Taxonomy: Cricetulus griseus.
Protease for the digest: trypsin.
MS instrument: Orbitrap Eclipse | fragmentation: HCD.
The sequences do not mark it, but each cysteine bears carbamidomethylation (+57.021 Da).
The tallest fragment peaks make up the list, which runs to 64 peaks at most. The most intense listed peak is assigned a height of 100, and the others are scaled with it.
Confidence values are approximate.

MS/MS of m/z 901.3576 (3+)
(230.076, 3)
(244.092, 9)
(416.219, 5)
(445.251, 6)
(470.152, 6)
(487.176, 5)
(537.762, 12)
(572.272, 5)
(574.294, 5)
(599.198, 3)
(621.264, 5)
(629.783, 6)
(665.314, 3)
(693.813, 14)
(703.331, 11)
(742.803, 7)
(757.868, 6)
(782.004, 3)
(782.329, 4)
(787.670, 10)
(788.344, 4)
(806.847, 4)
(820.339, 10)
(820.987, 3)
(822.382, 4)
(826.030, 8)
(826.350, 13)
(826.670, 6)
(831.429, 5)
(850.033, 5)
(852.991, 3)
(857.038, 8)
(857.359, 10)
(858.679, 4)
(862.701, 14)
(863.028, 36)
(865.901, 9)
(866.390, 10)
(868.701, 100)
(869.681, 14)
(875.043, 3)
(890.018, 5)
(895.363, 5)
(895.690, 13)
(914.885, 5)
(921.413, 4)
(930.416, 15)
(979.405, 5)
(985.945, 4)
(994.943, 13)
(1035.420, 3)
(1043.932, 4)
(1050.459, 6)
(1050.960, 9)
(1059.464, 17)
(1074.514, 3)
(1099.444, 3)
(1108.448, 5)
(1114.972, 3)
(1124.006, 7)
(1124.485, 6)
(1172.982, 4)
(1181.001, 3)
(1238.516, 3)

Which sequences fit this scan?
1) GADNEEEESEKGADS[+79.9663]GGEKEEGVNR	99%

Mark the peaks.
868.701: parent-H3PO4+++; 1059.464: y(20)-H3PO4++; 930.416: y(18)-H3PO4++; 693.813: y(14)-H3PO4++; 994.943: y(19)-H3PO4++; 895.690: parent-NH3+++; 537.762: y(10)++; 703.331: y(6); 244.092: b(3); 865.901: y(17)-H3PO4++; 742.803: y(14)++; 445.251: y(4); 757.868: y(15)-H3PO4++; 629.783: y(12)-H3PO4++; 470.152: b(5)-NH3; 572.272: y(11)-H3PO4++; 487.176: b(5); 621.264: y(11)++; 831.429: y(7); 416.219: y(7)++; 895.363: parent-H2O+++; 574.294: y(5); 914.885: y(17)++; 1108.448: y(20)++; 979.405: y(18)++; 858.679: y(23)+++; 1043.932: y(19)++; 806.847: y(15)++; 822.382: y(16)-H3PO4++; 1172.982: y(21)++; 1035.420: y(19)-NH3++; 1074.514: y(10); 1181.001: y(22)-H3PO4++; 230.076: DN internal; 1238.516: y(23)-H3PO4++; 599.198: b(6)-NH3; 1099.444: y(20)-H2O++